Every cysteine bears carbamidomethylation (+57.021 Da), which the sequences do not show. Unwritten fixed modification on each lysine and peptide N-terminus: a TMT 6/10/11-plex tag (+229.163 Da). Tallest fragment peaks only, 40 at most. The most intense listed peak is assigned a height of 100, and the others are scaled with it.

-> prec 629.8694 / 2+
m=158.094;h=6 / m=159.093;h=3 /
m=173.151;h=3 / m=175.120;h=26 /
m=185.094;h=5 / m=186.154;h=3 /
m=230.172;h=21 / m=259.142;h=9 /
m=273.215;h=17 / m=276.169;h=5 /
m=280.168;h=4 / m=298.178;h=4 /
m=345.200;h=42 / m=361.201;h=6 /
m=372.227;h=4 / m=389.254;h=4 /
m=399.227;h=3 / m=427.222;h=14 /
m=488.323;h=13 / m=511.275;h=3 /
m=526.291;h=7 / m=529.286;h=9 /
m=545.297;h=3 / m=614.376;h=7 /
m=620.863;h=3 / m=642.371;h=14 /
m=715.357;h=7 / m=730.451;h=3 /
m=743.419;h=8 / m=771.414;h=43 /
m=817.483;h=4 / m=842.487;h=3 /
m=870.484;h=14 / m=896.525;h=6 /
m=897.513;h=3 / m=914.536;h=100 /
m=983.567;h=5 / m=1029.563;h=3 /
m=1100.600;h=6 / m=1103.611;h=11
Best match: DPSLEVLTR
Posterior probability: 0.99
Chemical formula: C52[13C]4H96N13[15N]O18
Bonds covered: 8 of 8
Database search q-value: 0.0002
Source protein: Radical SAM domain protein (Dhaf_3141, B8G0A3)
Measured neutral mass: 1257.724 Da
Order not fixed by the main ion series: none
Assigned peaks:
m/z 175.120: y1
m/z 276.169: y2
m/z 389.254: y3
m/z 488.323: y4
m/z 730.451: y6
m/z 817.483: y7
m/z 914.536: y8
m/z 345.200: b1
m/z 529.286: b3
m/z 642.371: b4
m/z 771.414: b5
m/z 870.484: b6
m/z 983.567: b7
m/z 158.094: y1-NH3
m/z 259.142: y2-NH3
m/z 372.227: y3-NH3
m/z 896.525: y8-H2O
m/z 897.513: y8-NH3
m/z 511.275: b3-H2O
m/z 614.376: a4
m/z 743.419: a5
m/z 842.487: a6
m/z 620.863: precursor-H2O^2+
m/z 185.094: PS internal
m/z 280.168: PSL-H2O internal
m/z 298.178: PSL internal
m/z 427.222: PSLE internal
m/z 526.291: PSLEV internal
m/z 230.172: whole tag

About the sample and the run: Organism: Desulfitobacterium hafniense DCB-2. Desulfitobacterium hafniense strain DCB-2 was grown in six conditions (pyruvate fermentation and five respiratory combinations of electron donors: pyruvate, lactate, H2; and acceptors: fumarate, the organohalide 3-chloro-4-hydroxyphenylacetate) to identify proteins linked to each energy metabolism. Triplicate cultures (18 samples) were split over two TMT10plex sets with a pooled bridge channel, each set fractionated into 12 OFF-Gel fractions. Sample details: strain: DCB-2; material: cells; extract: OFF-Gel peptide fraction; fraction: 01. The peptides result from digestion with trypsin. The fragmentation method was HCD, and the measurements were made on Orbitrap Fusion Lumos.